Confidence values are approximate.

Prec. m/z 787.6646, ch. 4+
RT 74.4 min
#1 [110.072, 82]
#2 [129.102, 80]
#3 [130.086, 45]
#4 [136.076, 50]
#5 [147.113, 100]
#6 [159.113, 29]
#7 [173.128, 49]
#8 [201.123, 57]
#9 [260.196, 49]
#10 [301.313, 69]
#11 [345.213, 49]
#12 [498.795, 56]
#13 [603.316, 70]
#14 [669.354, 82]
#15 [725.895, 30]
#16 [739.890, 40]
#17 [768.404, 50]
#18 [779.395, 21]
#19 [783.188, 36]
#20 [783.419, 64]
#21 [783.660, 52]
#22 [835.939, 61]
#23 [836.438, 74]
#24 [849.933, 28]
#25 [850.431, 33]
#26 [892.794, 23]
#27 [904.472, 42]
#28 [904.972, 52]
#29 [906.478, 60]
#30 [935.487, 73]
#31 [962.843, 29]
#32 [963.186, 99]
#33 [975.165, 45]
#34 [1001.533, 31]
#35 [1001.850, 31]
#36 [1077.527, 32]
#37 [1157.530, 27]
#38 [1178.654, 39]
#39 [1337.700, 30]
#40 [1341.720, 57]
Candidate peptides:
#1 SLSPARTPPASLYHGYLPENGVLRPEPTK	highly likely, 90%
Mods: none
Chemical formula: C142H223N39O42
Calculated monoisotopic mass: 3146.6513 Da
Precursor mass error: -7.0 ppm
Matched intensity: 48%
Protein match: Synaptopodin (Synpo, Q8CC35)
Species: Mus musculus
Observed mass: 3146.629 Da
Termini: one end was not made by the enzyme
Stretches of unproven order: S1-L2, S3-L12, P18-N20, G21-P25, P27-T28
Explained peaks: imm(H) (110.072); y1-H2O (129.102); y1-NH3 (130.086); imm(Y) (136.076); y1 (147.113); a2 (173.128); b2 (201.123); y3 (345.213); y9^2+ (498.795); b14^2+ (739.890); b15^2+ (768.404); precursor-NH3^4+ (783.419); b16^2+ (849.933); b16^2+ isotope (850.431); b17^2+ (906.478); b12 (1178.654); b25^2+ (1337.700); b13 (1341.720)

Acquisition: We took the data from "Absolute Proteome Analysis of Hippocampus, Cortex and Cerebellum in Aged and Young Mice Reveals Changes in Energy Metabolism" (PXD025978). In terms of species, the sample is from Mus musculus. Experimental condition: strain: C57BL/10J; extract: SDS lysate, MED FASP LysC and trypsin digest. Peptides were generated by digestion with trypsin. Instrument used: Q Exactive HF. Fragmentation used: HCD.